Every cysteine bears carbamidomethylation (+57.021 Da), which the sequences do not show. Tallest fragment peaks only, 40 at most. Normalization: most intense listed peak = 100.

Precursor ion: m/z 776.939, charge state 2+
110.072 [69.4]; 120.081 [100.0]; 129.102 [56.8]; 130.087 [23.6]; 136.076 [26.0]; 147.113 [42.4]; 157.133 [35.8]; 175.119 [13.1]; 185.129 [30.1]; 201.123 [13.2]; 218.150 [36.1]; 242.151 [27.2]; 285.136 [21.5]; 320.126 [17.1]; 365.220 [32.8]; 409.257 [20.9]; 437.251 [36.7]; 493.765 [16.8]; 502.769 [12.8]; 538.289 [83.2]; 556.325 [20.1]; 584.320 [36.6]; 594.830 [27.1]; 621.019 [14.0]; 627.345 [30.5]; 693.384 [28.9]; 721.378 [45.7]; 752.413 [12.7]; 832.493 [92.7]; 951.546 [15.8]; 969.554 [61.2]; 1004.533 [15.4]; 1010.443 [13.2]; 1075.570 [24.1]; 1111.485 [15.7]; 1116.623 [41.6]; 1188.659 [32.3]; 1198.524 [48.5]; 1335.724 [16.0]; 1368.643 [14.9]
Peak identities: y1 +K (147.11) | y2 +A (218.15) | y3 +F (365.22) | y8 (832.49) | y9 +H (969.55) | y10 +F (1116.62) | y11(2+) +H (627.35) | b2 +LS (201.12) | b4 +VH (437.25) | b5 +F (584.32) | b6 +H (721.38) | b9 +PSV (1004.53) | b9(2+) (502.77) | b10 +A (1075.57) | b10(2+) (538.29) | b11 +L (1188.66) | b11(2+) (594.83) | b12 +F (1335.72) | y1-H2O (129.10) | y1-NH3 (130.09) | y9-H2O (951.55) | b9-H2O(2+) (493.77) | a4 (409.26) | a5 (556.33) | a6 (693.38) | int. AL-CO (157.13) | int. AL (185.13) | int. HF (285.14) | H immonium (110.07) | F immonium (120.08)
Candidate: LSVHFHPSVALFAK
Probability correct: 99%
Molecular formula: C75H113N19O17
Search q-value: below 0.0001
Source protein: CCAAT/enhancer-binding protein zeta (CEBPZ, Q03701)
Location: 719-732
Order not fixed by the main ion series: L1-S2, P7-V9

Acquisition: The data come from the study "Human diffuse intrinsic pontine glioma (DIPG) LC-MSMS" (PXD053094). Sample from Homo sapiens. Sample details: material: anti-Flag immunoprecipitate from whole-cell lysate; extract: Flag affinity pull-down, SDS-PAGE gel bands. The proteins were cleaved with trypsin. Note that the data were acquired on Q Exactive HF with HCD fragmentation.